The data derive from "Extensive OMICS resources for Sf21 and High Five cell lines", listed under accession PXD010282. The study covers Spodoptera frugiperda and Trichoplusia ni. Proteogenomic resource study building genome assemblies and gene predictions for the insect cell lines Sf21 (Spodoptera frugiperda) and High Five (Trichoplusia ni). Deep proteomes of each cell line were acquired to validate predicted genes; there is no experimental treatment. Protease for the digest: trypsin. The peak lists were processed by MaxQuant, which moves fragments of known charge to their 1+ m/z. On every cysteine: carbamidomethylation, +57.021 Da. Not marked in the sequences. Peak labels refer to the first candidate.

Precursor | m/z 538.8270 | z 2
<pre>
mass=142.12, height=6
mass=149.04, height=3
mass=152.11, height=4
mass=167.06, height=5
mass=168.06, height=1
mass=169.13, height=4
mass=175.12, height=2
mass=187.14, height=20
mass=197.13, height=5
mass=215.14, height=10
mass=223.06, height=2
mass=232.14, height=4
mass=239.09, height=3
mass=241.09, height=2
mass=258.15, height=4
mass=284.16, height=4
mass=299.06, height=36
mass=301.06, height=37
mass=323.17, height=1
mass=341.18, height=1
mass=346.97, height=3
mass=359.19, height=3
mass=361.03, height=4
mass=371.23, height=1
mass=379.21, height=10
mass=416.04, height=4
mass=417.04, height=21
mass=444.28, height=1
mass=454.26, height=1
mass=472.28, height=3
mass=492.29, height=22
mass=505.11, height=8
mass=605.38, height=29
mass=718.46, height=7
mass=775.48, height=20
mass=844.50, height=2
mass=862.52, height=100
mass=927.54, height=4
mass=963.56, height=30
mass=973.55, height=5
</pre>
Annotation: y(1) at 175.12, a(2) at 187.14, b(2)-H2O at 197.13, b(2) at 215.14, y(2) at 232.14, int SGL at 258.15, b(3)-H2O at 284.16, b(4)-H2O at 341.18, b(4) at 359.19, int SGLL at 371.23, y(3) at 379.21, a(5) at 444.28, b(5)-H2O at 454.26, b(5) at 472.28, y(4) at 492.29, y(5) at 605.38, y(6) at 718.46, y(7) at 775.48, y(8)-H2O at 844.50, y(8) at 862.52, y(9) at 963.56
Top hit: LTSGLLLFGR (99%)
Modifications: none; Molecular formula: C50H85N13O13; Calculated mass: 1075.6390 Da; Mass error: +0.4 ppm; Bonds covered: 9 of 9; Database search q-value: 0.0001; Precursor neutral mass: 1075.639 Da